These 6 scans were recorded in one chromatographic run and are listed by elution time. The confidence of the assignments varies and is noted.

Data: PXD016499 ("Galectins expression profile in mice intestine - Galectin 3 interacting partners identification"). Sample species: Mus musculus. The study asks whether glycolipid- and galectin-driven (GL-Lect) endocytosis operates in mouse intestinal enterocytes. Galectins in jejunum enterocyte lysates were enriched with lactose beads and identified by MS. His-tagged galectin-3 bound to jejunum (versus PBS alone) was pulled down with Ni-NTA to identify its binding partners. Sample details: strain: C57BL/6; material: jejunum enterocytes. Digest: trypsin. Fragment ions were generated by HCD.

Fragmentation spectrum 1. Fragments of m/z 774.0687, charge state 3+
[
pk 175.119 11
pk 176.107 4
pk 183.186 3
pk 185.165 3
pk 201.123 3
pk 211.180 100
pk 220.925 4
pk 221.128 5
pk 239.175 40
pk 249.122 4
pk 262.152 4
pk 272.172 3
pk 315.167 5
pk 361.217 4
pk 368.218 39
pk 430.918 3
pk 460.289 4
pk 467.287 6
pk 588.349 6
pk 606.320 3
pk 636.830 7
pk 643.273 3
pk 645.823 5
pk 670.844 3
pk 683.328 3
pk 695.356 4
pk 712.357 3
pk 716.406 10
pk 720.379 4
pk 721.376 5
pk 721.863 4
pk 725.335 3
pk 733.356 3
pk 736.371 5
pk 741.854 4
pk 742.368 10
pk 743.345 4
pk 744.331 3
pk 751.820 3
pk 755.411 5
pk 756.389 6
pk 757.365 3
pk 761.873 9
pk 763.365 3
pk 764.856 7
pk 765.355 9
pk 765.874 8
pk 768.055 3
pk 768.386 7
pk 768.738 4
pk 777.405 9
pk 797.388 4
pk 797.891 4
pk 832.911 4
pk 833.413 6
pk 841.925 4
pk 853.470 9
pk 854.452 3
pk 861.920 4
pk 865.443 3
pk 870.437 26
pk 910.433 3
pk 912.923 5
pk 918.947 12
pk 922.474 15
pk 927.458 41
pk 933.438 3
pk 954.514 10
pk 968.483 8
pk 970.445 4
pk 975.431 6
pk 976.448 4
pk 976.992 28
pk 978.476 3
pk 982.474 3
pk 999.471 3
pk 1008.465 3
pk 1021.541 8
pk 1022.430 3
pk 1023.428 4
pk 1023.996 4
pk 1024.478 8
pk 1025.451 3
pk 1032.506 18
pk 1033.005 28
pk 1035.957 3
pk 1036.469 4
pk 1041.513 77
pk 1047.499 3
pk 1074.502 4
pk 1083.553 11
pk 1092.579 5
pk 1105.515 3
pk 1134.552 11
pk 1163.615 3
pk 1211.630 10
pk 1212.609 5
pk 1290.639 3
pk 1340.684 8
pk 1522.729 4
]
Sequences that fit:
1. [+26.0157]-LVEVNGENVEKETHQQVVSR - 0.85
2. something else - 0.15
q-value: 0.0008 | Measured neutral mass: 2319.184 Da
Fragment assignments: 175.119 = y(1); 211.180 = a(2); 239.175 = b(2); 262.152 = y(2); 361.217 = y(3); 368.218 = b(3); 460.289 = y(4); 467.287 = b(4); 588.349 = y(5); 606.320 = y(10)++; 670.844 = y(11)++; 716.406 = y(6); 720.379 = y(12)++; 768.055 = prec-H2O+++; 768.386 = prec-NH3+++; 777.405 = y(13)++; 832.911 = y(14)-H2O++; 833.413 = y(14)-NH3++; 841.925 = y(14)++; 853.470 = y(7); 861.920 = y(15)-NH3++; 870.437 = y(15)++; 918.947 = y(16)-NH3++; 927.458 = y(16)++; 954.514 = y(8); 968.483 = y(17)-NH3++; 976.992 = y(17)++; 1032.506 = y(18)-H2O++; 1033.005 = y(18)-NH3++; 1041.513 = y(18)++; 1083.553 = y(9); 1211.630 = y(10); 1340.684 = y(11)

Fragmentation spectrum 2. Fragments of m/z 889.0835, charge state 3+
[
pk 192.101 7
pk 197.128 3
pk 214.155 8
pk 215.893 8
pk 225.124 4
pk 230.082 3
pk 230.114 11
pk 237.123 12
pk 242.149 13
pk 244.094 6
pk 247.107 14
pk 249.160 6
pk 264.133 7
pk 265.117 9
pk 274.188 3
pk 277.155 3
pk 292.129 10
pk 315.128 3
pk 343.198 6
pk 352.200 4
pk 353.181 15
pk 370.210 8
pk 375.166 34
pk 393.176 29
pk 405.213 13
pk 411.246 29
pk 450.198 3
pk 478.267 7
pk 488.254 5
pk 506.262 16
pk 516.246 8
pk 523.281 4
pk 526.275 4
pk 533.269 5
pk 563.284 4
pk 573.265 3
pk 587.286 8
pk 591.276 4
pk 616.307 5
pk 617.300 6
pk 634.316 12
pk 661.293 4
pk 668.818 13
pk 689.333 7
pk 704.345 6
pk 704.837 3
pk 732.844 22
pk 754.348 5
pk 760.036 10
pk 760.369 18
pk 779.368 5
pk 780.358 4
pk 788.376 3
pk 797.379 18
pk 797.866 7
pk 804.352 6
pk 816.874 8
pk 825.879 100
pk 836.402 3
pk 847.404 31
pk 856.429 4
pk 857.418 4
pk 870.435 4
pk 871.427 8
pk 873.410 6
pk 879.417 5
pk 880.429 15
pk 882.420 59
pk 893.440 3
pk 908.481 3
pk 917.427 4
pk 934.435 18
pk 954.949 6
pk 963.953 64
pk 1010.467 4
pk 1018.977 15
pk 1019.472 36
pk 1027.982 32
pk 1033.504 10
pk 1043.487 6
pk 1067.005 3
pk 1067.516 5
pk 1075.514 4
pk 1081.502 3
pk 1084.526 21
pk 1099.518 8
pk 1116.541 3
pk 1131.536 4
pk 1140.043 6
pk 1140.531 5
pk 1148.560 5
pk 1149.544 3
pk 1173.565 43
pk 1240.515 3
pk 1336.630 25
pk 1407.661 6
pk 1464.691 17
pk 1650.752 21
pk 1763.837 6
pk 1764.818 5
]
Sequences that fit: unknown
Measured neutral mass: 2664.229 Da

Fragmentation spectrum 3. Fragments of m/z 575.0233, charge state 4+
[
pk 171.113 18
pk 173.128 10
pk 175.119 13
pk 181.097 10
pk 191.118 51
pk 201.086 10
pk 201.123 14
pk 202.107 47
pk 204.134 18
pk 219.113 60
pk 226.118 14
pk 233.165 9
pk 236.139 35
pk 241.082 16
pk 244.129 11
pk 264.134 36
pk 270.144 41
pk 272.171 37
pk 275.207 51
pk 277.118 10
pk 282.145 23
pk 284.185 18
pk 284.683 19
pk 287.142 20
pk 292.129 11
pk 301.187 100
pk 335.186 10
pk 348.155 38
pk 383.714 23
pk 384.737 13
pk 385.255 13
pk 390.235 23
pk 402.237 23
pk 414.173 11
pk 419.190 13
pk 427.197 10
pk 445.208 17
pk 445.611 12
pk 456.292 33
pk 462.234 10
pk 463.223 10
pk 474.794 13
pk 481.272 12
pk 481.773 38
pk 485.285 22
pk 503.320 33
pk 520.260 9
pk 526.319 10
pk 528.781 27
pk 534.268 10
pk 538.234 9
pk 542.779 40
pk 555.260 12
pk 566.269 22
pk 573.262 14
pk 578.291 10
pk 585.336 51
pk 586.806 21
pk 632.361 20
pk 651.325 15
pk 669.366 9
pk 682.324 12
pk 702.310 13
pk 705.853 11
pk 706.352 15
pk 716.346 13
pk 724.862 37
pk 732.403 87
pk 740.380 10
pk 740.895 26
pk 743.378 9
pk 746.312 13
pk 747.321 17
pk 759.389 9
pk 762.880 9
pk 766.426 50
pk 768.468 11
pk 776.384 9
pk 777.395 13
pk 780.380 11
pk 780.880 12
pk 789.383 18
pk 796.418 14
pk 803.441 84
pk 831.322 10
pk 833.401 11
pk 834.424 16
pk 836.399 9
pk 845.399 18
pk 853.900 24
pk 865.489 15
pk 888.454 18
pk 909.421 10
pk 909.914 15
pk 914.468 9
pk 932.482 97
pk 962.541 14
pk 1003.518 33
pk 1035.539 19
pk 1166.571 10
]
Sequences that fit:
1. [+42.0106]-EKYQEEFEHFQQELDKK - 0.50
2. EK[+42.0106]YQEEFEHFQQELDKK - 0.25
3. something else - 0.25
Measured neutral mass: 2296.064 Da
Fragment assignments (first sequence): 275.207 = y(2); 282.145 = b(2)-H2O; 390.235 = y(3); 445.208 = b(3)-H2O; 463.223 = b(3); 503.320 = y(4); 573.262 = b(4)-H2O; 578.291 = y(9)-NH3++; 586.806 = y(9)++; 632.361 = y(5); 651.325 = y(10)++; 702.310 = b(5)-H2O; 716.346 = y(11)-NH3++; 724.862 = y(11)++; 780.380 = y(12)-H2O++; 780.880 = y(12)-H2O++ 13C; 789.383 = y(12)++; 845.399 = y(13)-NH3++; 853.900 = y(13)++; 909.421 = y(14)-NH3++; 1035.539 = y(8)

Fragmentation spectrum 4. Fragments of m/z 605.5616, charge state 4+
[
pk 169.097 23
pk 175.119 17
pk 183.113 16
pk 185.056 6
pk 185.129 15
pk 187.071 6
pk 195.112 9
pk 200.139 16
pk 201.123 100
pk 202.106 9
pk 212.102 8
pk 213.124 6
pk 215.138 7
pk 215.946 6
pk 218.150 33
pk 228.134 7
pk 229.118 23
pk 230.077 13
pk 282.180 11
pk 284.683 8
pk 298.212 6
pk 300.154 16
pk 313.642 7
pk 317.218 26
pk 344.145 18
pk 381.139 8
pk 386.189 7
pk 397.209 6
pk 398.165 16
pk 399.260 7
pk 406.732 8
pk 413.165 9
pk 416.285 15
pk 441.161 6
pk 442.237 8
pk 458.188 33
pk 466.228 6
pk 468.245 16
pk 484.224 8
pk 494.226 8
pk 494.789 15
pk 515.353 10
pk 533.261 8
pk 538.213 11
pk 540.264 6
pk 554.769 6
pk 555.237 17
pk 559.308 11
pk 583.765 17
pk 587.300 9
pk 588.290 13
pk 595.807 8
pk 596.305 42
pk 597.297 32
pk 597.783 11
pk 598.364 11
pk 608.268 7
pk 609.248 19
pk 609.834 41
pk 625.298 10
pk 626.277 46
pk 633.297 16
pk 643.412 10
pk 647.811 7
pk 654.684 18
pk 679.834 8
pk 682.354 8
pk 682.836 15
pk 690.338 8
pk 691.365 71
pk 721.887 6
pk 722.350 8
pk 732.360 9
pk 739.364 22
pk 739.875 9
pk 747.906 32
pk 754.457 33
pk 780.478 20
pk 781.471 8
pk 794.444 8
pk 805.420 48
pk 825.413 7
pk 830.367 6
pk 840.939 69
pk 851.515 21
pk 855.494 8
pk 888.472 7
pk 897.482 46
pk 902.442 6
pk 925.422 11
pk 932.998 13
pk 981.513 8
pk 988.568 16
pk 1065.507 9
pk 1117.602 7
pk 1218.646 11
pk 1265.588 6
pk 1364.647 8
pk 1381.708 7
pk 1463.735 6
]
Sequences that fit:
1. N[+0.9840]IDNPAIADIYTEHAHQVVVAK - 0.90
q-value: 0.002 | Measured neutral mass: 2418.217 Da
Fragment assignments: 169.097 = internal PA; 185.129 = internal AI; 187.071 = internal AD; 200.139 = y(2)-H2O; 201.123 = a(2); 212.102 = internal NP; 218.150 = y(2); 228.134 = internal QV; 229.118 = b(2); 230.077 = internal DN; 282.180 = internal PAI; 298.212 = internal VVV; 300.154 = internal IAD; 317.218 = y(3); 344.145 = b(3); 398.165 = internal DNPA; 399.260 = y(4)-NH3; 416.285 = y(4); 441.161 = b(4)-NH3; 458.188 = b(4); 468.245 = internal PAIAD; 494.789 = y(9)++; 515.353 = y(5); 538.213 = b(5)-NH3; 555.237 = b(5); 559.308 = y(10)++; 608.268 = b(6)-H2O; 609.248 = b(6)-NH3; 609.834 = y(11)++; 626.277 = b(6); 643.412 = y(6); 654.684 = y(18)+++; 682.354 = y(12)-H2O++; 691.365 = y(12)++; 739.364 = b(7); 747.906 = y(13)++; 780.478 = y(7); 805.420 = y(14)++; 840.939 = y(15)++; 851.515 = y(8); 888.472 = y(16)-H2O++; 897.482 = y(16)++; 925.422 = b(9); 932.998 = y(17)++; 981.513 = y(18)++; 988.568 = y(9); 1117.602 = y(10); 1218.646 = y(11); 1381.708 = y(12)

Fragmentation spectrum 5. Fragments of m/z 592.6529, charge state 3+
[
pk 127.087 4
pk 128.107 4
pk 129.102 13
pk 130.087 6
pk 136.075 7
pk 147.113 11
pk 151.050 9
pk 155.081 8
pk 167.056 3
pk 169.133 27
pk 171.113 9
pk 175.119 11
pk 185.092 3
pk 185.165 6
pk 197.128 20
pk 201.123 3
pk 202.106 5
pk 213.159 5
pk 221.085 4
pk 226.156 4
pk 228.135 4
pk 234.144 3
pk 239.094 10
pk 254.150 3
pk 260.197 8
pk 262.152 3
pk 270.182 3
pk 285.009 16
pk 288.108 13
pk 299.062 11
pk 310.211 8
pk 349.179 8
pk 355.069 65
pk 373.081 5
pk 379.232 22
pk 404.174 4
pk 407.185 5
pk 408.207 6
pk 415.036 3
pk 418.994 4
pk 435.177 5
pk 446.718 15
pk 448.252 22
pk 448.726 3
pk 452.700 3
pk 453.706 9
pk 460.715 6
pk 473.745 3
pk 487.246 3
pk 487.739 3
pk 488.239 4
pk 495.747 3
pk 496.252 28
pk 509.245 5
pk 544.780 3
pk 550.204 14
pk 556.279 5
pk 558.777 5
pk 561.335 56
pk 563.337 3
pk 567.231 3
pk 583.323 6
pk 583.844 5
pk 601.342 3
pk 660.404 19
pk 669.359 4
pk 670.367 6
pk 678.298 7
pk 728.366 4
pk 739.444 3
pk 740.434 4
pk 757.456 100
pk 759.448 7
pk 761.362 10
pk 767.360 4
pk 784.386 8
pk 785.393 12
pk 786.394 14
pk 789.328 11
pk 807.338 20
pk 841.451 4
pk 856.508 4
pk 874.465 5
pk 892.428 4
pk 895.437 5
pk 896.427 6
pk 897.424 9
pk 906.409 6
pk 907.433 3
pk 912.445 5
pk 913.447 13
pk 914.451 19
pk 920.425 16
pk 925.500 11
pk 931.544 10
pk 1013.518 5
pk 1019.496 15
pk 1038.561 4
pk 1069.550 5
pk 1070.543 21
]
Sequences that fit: unassigned
Measured neutral mass: 1774.937 Da

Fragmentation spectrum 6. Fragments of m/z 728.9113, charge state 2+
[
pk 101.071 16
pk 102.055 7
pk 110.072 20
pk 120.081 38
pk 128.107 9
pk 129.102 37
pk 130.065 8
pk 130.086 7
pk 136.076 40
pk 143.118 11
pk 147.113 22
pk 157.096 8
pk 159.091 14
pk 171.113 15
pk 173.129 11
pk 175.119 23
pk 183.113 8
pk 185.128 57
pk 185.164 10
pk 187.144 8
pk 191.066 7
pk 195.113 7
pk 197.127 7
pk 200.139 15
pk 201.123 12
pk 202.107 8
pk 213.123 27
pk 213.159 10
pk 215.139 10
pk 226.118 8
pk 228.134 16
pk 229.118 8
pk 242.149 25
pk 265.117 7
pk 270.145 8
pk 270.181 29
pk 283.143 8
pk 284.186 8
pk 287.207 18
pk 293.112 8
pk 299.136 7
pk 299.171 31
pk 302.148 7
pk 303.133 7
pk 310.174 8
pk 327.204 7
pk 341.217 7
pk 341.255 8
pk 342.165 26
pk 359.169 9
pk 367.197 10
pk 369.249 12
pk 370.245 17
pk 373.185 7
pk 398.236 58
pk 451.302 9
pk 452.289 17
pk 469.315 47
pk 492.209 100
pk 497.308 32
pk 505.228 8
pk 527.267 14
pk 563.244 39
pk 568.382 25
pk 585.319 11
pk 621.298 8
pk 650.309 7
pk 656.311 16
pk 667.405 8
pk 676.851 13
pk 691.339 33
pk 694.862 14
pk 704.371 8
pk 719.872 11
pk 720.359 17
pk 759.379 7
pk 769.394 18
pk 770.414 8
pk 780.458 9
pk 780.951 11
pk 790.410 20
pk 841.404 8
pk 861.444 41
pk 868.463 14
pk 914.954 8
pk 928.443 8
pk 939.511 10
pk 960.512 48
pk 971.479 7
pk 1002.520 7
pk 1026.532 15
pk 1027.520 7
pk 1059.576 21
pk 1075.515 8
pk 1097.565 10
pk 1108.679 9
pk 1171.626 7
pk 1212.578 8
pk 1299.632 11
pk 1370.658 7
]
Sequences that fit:
1. VGLQVVAVKAPGFGD - 0.99
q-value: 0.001 | Measured neutral mass: 1455.808 Da | Termini: one end was not made by the enzyme
Fragment assignments: 101.071 = Q immonium; 120.081 = F immonium; 129.102 = a(2); 157.096 = b(2); 191.066 = y(2); 226.118 = internal APG; 270.181 = b(3); 299.171 = internal GLQ; 302.148 = internal PGF; 327.204 = internal QVV; 341.217 = internal LQV; 359.169 = internal PGFG; 369.249 = internal VVAV; 370.245 = a(4); 373.185 = internal APGF; 398.236 = b(4); 469.315 = a(5); 492.209 = y(5); 497.308 = b(5); 563.244 = y(6); 585.319 = y(12)-H2O++; 667.405 = b(7); 691.339 = y(7); 790.410 = y(8); 861.444 = y(9); 960.512 = y(10); 1059.576 = y(11)